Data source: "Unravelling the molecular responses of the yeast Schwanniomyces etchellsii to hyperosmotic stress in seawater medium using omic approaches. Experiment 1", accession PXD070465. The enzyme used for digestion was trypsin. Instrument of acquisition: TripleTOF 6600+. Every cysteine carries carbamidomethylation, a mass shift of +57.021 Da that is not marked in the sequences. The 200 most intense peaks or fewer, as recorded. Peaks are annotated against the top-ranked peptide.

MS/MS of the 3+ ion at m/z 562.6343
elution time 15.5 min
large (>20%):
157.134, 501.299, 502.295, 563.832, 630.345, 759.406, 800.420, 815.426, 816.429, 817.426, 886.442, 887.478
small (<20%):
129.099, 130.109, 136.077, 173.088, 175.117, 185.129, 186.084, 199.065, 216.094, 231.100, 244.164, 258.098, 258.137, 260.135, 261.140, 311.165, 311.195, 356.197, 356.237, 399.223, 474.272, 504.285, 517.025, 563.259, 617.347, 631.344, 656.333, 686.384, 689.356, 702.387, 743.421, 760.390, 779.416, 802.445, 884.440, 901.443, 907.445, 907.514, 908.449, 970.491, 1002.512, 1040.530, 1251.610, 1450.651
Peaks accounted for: {"244.164": "y2 +PK", "501.299": "y5 +LSG", "630.345": "y6 +E", "815.426": "y9 +GGA", "886.442": "y10 +A", "686.384": "b6", "800.420": "b7 +N", "186.084": "internal AGG", "631.344": "y6 isotope", "816.429": "y9 isotope", "817.426": "y9 2nd isotope"}
Candidates:
#1 MKEIIANAGGAELSGPK (90%)
Precursor mass error: -0.4 ppm | Matched intensity: 35% | Cleavages seen: 6 of 16 | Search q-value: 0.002 | Order not fixed by the main ion series: M1-A6, G9-A11, L13-G15, P16-K17